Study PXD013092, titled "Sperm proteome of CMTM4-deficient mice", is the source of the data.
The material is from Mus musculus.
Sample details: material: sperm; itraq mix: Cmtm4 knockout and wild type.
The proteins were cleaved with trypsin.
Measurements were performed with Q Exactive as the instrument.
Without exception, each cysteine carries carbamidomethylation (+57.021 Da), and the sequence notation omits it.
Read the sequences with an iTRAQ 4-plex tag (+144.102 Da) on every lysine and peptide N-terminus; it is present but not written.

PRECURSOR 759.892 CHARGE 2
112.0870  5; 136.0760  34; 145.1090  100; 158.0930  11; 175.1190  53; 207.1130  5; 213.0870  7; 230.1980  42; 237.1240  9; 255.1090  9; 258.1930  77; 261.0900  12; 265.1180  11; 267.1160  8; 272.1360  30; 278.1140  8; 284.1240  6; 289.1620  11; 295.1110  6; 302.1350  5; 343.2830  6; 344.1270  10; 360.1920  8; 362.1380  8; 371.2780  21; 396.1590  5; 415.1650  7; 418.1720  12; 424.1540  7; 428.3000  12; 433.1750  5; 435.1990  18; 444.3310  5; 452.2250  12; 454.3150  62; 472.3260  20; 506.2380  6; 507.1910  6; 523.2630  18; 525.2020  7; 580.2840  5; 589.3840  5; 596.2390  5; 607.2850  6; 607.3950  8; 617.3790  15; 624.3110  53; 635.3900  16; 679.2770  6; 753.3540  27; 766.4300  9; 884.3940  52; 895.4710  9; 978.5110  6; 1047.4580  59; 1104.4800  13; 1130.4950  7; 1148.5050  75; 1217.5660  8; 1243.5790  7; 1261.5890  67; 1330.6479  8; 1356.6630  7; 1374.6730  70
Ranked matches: {"LLTYMETAYNR": "99%"}
Molecular formula: C65[13C]3H107N16[15N]O20S
Intensity explained: 85%
Source protein: Angiotensin-converting enzyme-like protein Ace3 (Ace3, D0G895)
Position in protein: 132-142
Protein's organism: Mus musculus
Neutral mass: 1517.769 Da
Order not shown by the fragments: none
Peaks accounted for:
m/z 145.1090: whole tag
m/z 258.1930: b1
m/z 1148.5050: y9
m/z 1261.5890: y10
m/z 454.3150: b3-H2O
m/z 1047.4580: y8
m/z 624.3110: y5
m/z 175.1190: y1
m/z 884.3940: y7
m/z 230.1980: a1
m/z 136.0760: imm Y
m/z 272.1360: y2-NH3
m/z 753.3540: y6
m/z 371.2780: b2
m/z 472.3260: b3
m/z 435.1990: y3-NH3
m/z 523.2630: y4
m/z 635.3900: b4
m/z 617.3790: b4-H2O
m/z 452.2250: y3
m/z 261.0900: internal ME
m/z 265.1180: internal TY
m/z 289.1620: y2
m/z 158.0930: y1-NH3
m/z 344.1270: internal MET-H2O
m/z 237.1240: internal TY-CO
m/z 895.4710: b6
m/z 766.4300: b5
m/z 362.1380: internal MET
m/z 607.3950: a4
m/z 267.1160: internal YM-CO
m/z 278.1140: internal YN
m/z 1243.5790: y10-H2O
m/z 525.2020: internal TYME
m/z 424.1540: internal YME
m/z 1130.4950: y9-H2O
m/z 295.1110: internal YM
m/z 607.2850: y5-NH3
m/z 978.5110: b7-H2O
m/z 343.2830: a2
m/z 284.1240: internal ETA-H2O
m/z 506.2380: y4-NH3
m/z 444.3310: a3
m/z 433.1750: internal META
m/z 396.1590: internal TYM
m/z 112.0870: imm R-NH3
m/z 302.1350: internal ETA